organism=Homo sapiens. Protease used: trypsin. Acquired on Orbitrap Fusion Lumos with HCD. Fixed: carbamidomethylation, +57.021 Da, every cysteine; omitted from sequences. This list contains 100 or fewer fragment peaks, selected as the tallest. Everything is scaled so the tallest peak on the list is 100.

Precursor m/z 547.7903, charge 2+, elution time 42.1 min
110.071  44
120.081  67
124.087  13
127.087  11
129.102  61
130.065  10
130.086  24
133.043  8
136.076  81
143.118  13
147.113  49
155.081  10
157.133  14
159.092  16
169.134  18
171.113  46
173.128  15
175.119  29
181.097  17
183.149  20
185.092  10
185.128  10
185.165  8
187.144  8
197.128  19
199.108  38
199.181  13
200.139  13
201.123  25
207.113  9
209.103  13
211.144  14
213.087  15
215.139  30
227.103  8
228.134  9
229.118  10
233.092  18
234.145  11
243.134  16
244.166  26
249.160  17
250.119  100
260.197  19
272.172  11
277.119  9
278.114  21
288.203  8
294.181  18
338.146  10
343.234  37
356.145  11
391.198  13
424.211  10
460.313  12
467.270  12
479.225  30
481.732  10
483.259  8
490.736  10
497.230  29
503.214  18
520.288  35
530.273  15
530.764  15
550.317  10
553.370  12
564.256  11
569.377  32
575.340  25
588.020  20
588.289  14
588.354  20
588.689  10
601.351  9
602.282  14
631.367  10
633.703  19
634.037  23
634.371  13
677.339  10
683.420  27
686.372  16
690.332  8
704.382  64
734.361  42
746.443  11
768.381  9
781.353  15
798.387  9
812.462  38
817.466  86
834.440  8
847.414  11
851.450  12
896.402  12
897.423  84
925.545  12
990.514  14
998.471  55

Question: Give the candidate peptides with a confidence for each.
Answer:
1) NYLEDSLLK [99%]

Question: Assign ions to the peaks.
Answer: 129.10 [y1-H2O+], 130.09 [y1-NH3+], 136.08 [imm(Y)], 147.11 [y1+], 250.12 [a2+], 260.20 [y2+], 278.11 [b2+], 391.20 [b3+], 460.31 [y4+], 503.21 [b4-NH3+], 575.34 [y5+], 686.37 [y6-H2O+], 704.38 [y6+], 817.47 [y7+]

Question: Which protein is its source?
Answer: UDP-glucuronosyltransferase 2B15 (UGT2B15, P54855), residues 84 to 92.